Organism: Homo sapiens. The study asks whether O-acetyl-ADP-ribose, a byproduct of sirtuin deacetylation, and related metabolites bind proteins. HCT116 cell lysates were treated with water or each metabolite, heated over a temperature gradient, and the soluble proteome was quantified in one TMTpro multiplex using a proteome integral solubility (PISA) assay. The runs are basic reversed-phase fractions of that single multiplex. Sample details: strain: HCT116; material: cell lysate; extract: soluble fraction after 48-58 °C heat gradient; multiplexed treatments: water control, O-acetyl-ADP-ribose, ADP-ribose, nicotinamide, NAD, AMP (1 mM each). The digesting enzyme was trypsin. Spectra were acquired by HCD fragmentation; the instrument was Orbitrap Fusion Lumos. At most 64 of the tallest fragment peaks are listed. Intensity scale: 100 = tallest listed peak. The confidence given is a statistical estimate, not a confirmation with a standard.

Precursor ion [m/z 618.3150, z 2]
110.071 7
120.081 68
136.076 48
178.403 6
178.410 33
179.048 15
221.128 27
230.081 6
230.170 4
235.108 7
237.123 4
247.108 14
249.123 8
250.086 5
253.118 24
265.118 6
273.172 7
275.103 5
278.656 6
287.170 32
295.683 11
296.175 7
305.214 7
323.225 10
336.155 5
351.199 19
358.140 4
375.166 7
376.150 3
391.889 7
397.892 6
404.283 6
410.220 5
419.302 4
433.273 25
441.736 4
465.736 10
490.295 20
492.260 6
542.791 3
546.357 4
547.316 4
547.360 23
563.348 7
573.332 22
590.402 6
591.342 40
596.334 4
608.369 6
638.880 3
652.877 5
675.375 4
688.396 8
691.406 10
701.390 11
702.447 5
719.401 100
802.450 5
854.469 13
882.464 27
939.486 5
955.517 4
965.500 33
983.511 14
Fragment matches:
y2 253.118
b1 433.273
b2 490.295
b3 591.342
b4 719.401
b5 882.464
b6 983.511
y2-18 235.108
y3-18 336.155
b3-18 573.332
b4-18 701.390
b6-18 965.500
a3 563.348
a4 691.406
a5 854.469
a6 955.517
TF-28 internal 221.128
YT-28 internal 237.123
YT-18 internal 247.108
TF internal 249.123
YT internal 265.118
F immonium 120.081
Y immonium 136.076
tag ion 305.214
Suggested sequence: [+304.2071]-QGTQYTFS
ID confidence: 99%
PTMs: a TMTpro tag on the N-terminus; Formula: C49[13C]7H83N11[15N]2O18; Monoisotopic mass: 1234.6155 Da; Intensity explained: 63%; Bond coverage: 6 of 7; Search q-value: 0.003; Protein match: FACT complex subunit SSRP1 (SSRP1, Q08945); Location: 397-404; Precursor neutral mass: 1234.615 Da; Peptide ends: one end was not made by the enzyme